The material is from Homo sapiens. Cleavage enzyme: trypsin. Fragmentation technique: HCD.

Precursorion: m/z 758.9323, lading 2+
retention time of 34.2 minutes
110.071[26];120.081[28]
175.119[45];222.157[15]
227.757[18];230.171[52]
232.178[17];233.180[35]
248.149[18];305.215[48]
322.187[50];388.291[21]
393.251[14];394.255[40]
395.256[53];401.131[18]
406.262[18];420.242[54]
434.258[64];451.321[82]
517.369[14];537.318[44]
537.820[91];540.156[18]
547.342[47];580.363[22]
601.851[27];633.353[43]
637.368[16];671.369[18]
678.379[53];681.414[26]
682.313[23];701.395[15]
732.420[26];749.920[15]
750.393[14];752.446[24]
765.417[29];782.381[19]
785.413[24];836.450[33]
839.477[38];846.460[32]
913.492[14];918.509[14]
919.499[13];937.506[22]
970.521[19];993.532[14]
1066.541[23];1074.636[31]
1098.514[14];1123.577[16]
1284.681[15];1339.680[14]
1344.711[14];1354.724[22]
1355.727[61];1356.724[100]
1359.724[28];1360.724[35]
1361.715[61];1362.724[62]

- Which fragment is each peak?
  451.321 = y_1, 580.363 = y_2, 681.414 = y_3, 752.446 = y_4, 839.477 = y_5, 420.242 = y_5^2, 970.521 = y_6, 434.258 = b_1, 547.342 = b_2, 678.379 = b_3, 765.417 = b_4, 836.450 = b_5, 937.506 = b_6, 1066.541 = b_7, 919.499 = b_6-H2O, 406.262 = a_1, 749.920 = p-H2O^2, 305.215 = intact tag

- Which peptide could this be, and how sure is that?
    [TMTpro]-ELMSATEK[TMTpro], 99%

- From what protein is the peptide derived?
  Centrosomal protein of 131 kDa (CEP131, Q9UPN4), residues 682 to 689.